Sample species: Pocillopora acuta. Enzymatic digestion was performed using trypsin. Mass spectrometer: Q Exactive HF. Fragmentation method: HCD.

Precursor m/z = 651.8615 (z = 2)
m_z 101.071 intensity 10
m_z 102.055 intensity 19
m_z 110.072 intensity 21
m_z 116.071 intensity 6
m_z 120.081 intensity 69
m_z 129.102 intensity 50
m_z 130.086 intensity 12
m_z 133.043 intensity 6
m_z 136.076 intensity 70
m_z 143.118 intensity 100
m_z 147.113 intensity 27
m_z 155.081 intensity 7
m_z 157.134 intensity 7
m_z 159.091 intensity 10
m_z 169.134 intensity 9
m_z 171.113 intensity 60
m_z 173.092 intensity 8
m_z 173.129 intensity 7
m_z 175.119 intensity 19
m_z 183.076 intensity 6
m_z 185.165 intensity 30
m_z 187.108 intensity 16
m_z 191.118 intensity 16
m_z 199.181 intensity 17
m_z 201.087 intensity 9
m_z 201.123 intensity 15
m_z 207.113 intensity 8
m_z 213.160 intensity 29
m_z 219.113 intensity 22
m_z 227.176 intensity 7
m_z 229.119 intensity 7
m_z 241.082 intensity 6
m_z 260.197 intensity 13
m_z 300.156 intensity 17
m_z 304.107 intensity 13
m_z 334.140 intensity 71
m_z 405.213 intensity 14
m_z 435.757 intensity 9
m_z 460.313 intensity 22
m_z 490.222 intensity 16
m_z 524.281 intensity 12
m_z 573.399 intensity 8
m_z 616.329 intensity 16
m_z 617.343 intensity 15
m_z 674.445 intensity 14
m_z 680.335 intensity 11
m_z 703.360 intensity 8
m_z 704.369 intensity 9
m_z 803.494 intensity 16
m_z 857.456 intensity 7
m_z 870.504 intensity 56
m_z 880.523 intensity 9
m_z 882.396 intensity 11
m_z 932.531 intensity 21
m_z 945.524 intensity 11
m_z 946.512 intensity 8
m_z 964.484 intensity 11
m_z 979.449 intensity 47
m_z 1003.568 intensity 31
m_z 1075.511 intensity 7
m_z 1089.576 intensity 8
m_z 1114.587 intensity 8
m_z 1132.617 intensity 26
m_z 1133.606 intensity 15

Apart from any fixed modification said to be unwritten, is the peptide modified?
No reportable modification.

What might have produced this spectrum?
* AVEAEETISLLK: 0.99

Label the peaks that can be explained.
143.118 is a2 | 171.113 is b2 | 129.102 is y1-H2O | 1003.568 is y9 | 147.113 is y1 | 1132.617 is y10 | 460.313 is y4 | 932.531 is y8 | 102.055 is imm. E | 300.156 is b3 | 803.494 is y7 | 674.445 is y6 | 260.197 is y2 | 130.086 is y1-NH3 | 573.399 is y5